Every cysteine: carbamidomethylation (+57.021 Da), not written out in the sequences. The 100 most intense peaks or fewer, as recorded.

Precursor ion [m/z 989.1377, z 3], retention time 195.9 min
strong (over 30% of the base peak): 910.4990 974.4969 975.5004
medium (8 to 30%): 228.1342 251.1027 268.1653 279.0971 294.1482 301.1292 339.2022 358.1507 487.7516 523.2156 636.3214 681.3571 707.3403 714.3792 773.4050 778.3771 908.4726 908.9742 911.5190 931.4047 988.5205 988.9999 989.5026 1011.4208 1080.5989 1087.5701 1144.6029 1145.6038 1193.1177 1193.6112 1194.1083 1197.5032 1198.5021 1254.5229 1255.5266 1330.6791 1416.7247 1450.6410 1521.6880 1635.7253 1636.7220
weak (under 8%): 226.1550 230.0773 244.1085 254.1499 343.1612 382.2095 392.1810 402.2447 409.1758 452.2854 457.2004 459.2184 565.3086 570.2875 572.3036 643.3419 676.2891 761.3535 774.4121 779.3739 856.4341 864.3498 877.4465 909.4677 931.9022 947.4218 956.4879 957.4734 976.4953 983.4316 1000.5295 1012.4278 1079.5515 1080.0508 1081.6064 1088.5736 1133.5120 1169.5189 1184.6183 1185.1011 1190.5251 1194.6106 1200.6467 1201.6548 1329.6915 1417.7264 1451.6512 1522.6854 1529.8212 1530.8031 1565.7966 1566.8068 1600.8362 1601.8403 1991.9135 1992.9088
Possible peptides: {"DYLM[Oxidation]STHFWGPVANWGLPVAAINDM[Oxidation]K": "confident, 99%"}
Modified residues: oxidation on M4 and oxidation on M25
Calculated mass: 2964.3939 Da
Cleavages seen: 19 of 25
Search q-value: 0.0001
Species: Taeniopygia guttata
Measured neutral mass: 2964.391 Da
Interpreted peaks:
228.1342	internal IN
230.0773	internal ND
244.1085	internal WG
251.1027	a(2)
254.1499	internal GPV
268.1653	internal PVA
279.0971	b(2)
294.1482	y(2)
301.1292	internal NW
339.2022	internal PVAA
343.1612	internal IND
358.1507	internal NWG
382.2095	internal PVAN
392.1810	b(3)
409.1758	y(3)
452.2854	internal PVAAI
459.2184	y(4)-CH4SO
487.7516	y(9) 2+
523.2156	y(4)
572.3036	y(5)-CH4SO
643.3419	y(6)-CH4SO
676.2891	b(11) 2+
707.3403	y(6)
714.3792	y(7)-CH4SO
761.3535	b(13) 2+
778.3771	y(7)
779.3739	y(7) iso1
856.4341	y(16) 2+
864.3498	b(7)
877.4465	y(8)
910.4990	y(9)-CH4SO
931.4047	b(16)-NH3 2+
931.9022	b(16)-NH3 2+ iso1
947.4218	b(8)-CH4SO
956.4879	y(9)-H2O
957.4734	y(9)-NH3
974.4969	y(9)
975.5004	y(9) iso1
976.4953	y(9) iso2
983.4316	a(8)
1011.4208	b(8)
1012.4278	b(8) iso1
1080.5989	y(11)-CH4SO
1081.6064	y(11)-CH4SO iso1
1087.5701	y(10)
1088.5736	y(10) iso1
1144.6029	y(11)
1145.6038	y(11) iso1
1190.5251	b(10)-CH4SO
1197.5032	b(9)
1198.5021	b(9) iso1
1254.5229	b(10)
1255.5266	b(10) iso1
1330.6791	y(12)
1450.6410	b(12)
1451.6512	b(12) iso1
1521.6880	b(13)
1522.6854	b(13) iso1
1635.7253	b(14)
1636.7220	b(14) iso1
1991.9135	b(17)
1992.9088	b(17) iso1

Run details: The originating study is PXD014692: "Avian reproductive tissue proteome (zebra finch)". organism=Taeniopygia guttata. Sample details: run type: fraction series; extract: RIPA buffer protein extract, SDS-PAGE in-gel tryptic digest. Peptides were generated by digestion with trypsin. The instrument was Q Exactive, and the fragmentation method was HCD.